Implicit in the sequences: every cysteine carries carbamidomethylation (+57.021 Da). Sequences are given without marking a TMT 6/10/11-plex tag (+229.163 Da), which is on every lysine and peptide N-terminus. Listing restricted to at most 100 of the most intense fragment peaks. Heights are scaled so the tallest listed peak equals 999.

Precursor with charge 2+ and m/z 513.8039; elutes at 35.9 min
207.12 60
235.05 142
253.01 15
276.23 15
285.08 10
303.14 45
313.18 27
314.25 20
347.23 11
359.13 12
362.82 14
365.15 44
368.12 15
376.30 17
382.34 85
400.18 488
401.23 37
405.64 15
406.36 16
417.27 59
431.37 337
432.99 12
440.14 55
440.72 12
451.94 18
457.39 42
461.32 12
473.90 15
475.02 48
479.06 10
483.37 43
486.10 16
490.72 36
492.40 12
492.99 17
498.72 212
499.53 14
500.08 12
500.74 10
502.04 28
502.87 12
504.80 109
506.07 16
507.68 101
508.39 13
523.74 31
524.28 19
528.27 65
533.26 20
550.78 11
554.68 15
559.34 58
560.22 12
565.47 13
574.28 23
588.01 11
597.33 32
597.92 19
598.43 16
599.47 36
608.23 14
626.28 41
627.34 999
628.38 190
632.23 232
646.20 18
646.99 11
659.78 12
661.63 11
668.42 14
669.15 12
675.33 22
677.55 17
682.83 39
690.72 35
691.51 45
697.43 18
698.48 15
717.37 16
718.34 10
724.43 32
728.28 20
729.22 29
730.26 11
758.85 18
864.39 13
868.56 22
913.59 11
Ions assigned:
y(2) 303.14
y(3) 400.18
b(3) 528.27
b(4) 627.34
b(5) 724.43
b(6) 2+ 431.37
y(3)-H2O 382.34
a(4) 599.47
parent-H2O 2+ 504.80
y(3) isotope 401.23
b(4) isotope 628.38
Best candidate: ANLVPHF
Confidence: moderate, 75%
Measured neutral mass: 1025.593 Da

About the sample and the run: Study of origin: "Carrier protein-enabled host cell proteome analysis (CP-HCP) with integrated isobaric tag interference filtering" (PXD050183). The sample is from Escherichia coli. Sample details: strain: DH5-alpha; material: cell lysate digest; medium: LB broth. Proteins were proteolysed with trypsin. For these measurements the instrument was Orbitrap Fusion and fragmentation was done by CID. MS2 resolution: low (0.5 m/z tolerance).